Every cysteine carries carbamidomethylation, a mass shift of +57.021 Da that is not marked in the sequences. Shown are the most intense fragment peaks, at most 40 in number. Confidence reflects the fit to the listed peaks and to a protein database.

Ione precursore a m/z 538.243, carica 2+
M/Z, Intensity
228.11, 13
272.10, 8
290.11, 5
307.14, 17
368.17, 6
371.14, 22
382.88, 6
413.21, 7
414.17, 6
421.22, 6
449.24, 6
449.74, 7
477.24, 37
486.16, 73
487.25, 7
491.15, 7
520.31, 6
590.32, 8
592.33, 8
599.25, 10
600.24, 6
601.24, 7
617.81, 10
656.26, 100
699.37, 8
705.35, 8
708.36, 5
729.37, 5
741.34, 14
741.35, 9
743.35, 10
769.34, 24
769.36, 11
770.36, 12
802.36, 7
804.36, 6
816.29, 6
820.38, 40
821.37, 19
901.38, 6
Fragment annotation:
y2 307.14
y4 477.24
y5 590.32
y6 705.35
y7 802.36
b3 371.14
b4 486.16
b5 599.25
b6 656.26
b7 769.36
y2-NH3 290.11
a7 741.35
Call: CLN(-17.03)DIGICK
Confidence in the match: likely
Competing matches: none

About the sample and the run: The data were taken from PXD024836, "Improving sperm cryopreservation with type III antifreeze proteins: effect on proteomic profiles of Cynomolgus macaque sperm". The sample: organism: Macaca fascicularis; material: sperm. Enzyme: trypsin. The data come from timsTOF Pro.